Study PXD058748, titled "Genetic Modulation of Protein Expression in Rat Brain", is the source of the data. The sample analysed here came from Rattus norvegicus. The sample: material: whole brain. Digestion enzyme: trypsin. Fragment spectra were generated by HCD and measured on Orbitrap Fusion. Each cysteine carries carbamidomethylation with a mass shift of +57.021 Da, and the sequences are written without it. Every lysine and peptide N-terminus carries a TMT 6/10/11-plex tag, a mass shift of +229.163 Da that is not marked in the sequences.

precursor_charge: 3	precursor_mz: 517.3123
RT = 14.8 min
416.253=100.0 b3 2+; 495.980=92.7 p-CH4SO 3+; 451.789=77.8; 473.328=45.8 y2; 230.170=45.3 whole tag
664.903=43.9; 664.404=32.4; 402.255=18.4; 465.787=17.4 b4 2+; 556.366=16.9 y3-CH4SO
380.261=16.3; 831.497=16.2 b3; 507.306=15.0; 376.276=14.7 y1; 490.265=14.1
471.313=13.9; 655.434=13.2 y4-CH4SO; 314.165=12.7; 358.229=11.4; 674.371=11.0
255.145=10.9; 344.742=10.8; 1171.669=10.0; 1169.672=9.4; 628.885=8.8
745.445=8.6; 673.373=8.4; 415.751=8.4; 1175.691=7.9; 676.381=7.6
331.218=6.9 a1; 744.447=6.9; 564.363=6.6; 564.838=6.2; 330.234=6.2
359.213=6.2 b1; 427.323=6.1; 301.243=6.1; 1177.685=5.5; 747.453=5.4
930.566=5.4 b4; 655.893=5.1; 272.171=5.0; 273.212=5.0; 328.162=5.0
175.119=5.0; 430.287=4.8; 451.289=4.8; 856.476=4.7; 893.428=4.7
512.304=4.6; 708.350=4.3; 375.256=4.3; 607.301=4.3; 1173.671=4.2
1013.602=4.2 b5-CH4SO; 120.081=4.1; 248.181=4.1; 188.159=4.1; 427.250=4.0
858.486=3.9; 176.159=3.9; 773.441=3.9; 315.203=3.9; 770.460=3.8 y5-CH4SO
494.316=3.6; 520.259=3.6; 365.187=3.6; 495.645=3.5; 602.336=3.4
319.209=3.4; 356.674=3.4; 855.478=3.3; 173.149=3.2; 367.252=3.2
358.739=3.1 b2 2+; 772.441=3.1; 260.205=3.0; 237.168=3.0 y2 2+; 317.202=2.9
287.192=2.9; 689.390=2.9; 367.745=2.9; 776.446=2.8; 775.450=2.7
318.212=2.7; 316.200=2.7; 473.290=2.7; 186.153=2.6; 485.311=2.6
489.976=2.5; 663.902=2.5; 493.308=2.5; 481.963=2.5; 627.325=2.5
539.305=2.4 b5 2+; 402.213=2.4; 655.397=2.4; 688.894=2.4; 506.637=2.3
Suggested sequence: EKDVM[Oxidation]PK [0.98]
Formula: C60[13C]12H123N12[15N]3O19S | Precursor error: -0.2 ppm | Matched intensity: 40% | Bond coverage: 6 of 6 | From protein: A-kinase anchor protein 12 (Akap12, Q5QD51) | Protein positions: 1067-1073 | Protein's organism: Rattus norvegicus | Precursor neutral mass: 1548.915 Da | Residues the ladder does not order: none